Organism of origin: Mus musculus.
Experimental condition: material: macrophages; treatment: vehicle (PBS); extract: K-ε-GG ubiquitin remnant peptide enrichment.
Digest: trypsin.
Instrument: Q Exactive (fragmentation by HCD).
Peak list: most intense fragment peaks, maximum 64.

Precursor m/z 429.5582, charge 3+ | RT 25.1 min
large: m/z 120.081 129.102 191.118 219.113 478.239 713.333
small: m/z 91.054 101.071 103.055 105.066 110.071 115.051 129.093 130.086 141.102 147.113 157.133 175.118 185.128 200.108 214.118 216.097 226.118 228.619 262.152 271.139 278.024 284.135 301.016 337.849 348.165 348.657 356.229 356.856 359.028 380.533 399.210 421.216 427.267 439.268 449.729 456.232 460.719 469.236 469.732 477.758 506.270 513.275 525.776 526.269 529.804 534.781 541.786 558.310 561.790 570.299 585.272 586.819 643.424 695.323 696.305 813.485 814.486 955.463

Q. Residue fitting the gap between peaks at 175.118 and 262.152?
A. The spacing of 87.034 matches serine (S), whose residue mass is 87.032.

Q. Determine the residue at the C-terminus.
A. Arginine, written R.

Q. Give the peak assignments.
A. 101.071 imm Q | 110.071 imm H | 120.081 imm F | 157.133 internal-AL-CO | 175.118 y1 | 185.128 internal-AL | 191.118 a2 | 200.108 y3(2+) | 219.113 b2 | 228.619 y4(2+) | 262.152 y2 | 284.135 y5-H2O(2+) | 348.165 y6-H2O(2+) | 348.657 y6-NH3(2+) | 356.229 internal-LK[+114.0429] | 356.856 y8(3+) | 380.533 y9(3+) | 399.210 y3 | 427.267 internal-ALK[+114.0429] | 456.232 y4 | 469.236 y7-H2O(2+) | 478.239 y7(2+) | 525.776 y8-H2O(2+) | 526.269 y8-NH3(2+) | 534.781 y8(2+) | 561.790 y9-NH3(2+) | 570.299 y9(2+) | 585.272 y5 | 695.323 y6-H2O | 696.305 y6-NH3 | 713.333 y6 | 955.463 y7

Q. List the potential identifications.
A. FALK[+114.0429]QEGHSR (99%)